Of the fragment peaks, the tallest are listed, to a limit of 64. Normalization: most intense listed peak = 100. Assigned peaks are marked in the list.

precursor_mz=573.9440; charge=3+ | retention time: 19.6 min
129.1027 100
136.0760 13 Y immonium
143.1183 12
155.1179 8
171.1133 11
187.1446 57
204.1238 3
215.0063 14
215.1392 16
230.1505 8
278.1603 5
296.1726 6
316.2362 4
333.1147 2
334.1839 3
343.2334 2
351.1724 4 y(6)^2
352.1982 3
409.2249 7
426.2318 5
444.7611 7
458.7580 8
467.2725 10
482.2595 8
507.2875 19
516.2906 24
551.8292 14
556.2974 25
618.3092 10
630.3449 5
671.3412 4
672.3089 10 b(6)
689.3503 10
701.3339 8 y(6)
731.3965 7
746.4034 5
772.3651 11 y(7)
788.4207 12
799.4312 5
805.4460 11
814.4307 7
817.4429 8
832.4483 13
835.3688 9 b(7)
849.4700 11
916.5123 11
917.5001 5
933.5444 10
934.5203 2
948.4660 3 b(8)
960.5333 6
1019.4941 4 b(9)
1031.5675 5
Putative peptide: NRSDQAYIAHNTSSR - good
Elemental formula: C69H110N26O26

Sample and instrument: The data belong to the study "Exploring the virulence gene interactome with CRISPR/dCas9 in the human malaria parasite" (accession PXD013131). This one is from Plasmodium falciparum 3D7. Experimental condition: strain: 3D7. The protease here was trypsin. Setup: Q Exactive HF-X, HCD.